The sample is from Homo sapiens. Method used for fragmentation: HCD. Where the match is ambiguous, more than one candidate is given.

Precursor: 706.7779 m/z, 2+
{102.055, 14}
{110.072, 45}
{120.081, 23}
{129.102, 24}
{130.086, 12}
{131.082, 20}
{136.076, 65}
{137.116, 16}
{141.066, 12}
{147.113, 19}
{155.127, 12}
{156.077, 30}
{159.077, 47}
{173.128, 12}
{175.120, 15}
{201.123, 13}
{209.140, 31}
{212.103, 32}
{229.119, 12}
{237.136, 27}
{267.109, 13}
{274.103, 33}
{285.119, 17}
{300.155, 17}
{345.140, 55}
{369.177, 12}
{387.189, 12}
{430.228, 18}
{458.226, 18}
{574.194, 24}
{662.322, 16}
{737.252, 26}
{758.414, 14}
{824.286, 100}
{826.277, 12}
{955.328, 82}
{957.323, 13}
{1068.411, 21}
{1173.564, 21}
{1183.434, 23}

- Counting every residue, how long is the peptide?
  It has 12 residues.

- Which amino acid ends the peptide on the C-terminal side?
  Residue: histidine (H).

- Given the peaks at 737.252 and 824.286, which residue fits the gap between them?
  The gap is 87.034, which matches serine (S), residue mass 87.032.

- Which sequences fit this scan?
  ASADLMSYC(+57.02)EEH, probability 99%

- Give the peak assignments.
  824.286 -> y6; 955.328 -> y7; 136.076 -> Y immonium; 345.140 -> b4; 159.077 -> b2; 110.072 -> H immonium; 274.103 -> int SAD; 212.103 -> b3-H2O; 156.077 -> y1; 737.252 -> y5; 574.194 -> y4; 1183.434 -> y9; 1068.411 -> y8; 131.082 -> a2; 458.226 -> b5; 430.228 -> a5; 300.155 -> int ADL; 285.119 -> y2; 102.055 -> E immonium; 201.123 -> int DL-CO; 267.109 -> y2-H2O; 141.066 -> b2-H2O; 229.119 -> int DL; 387.189 -> int SADL

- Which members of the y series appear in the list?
  y1, y2, y4, y5, y6, y7, y8 and y9.

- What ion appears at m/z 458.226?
  You are looking at b5 at m/z 458.226, which corresponds to the first 5 residues (ASADL), charge 1+.